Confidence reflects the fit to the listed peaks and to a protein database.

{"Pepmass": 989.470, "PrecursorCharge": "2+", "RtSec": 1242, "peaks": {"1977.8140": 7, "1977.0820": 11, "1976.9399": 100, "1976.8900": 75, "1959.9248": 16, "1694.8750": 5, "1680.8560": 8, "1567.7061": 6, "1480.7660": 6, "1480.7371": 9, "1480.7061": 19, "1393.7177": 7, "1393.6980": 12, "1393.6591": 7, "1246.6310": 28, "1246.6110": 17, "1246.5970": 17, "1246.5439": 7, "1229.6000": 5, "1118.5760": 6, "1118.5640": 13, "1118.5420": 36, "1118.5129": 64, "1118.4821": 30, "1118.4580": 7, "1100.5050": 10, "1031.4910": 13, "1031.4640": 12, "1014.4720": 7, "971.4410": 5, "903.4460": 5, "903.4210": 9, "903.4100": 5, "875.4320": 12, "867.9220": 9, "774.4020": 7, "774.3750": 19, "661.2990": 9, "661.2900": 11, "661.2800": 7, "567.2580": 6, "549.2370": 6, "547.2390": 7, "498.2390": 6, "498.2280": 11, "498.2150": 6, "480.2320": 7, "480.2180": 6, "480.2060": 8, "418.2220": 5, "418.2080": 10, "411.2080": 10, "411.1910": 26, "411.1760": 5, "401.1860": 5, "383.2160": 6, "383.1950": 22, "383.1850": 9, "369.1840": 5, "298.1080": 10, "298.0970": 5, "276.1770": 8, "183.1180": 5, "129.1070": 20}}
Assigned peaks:
418.2080  y3
547.2390  y4
661.2900  y5
774.3750  y6
903.4210  y7
1031.4640  y8
1118.5129  y9
1246.5970  y10
1393.6591  y11
1480.7061  y12
1567.7061  y13
1680.8560  y14
298.1080  b3
411.1910  b4
498.2150  b5
401.1860  y3-NH3
1014.4720  y8-NH3
1100.5050  y9-H2O
1229.6000  y10-NH3
480.2060  b5-H2O
567.2580  b6-H2O
383.1950  a4
Interpretation: [-17.0265]-QADLSSFKSQELNERNE
Probability: 99%
Molecular formula: C82H128N24O33
Calculated mass: 1976.9076 Da
Explained intensity: 34%
Bond coverage: 12 of 16
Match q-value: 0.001
Source protein: Low affinity immunoglobulin epsilon Fc receptor (FCER2, P06734)
Position in protein: 117-133
Taxon: Homo sapiens
Neutral mass: 1976.925 Da
Residues the ladder does not order: Q1-D3, R15-E17

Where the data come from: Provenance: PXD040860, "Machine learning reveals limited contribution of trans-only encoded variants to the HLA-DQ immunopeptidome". The specimen is from Homo sapiens. Conditions of this sample: run type: fraction series; strain: IHW09100; material: HLA-homozygous B lymphoblastoid cells; medium: RPMI with 15% fetal bovine serum and sodium pyruvate; extract: HLA-DQ-bound peptides (SPVL3 antibody affinity eluate); fraction: RP-HPLC fraction 20. No protease was added before measurement. Data acquired on TripleTOF 5600.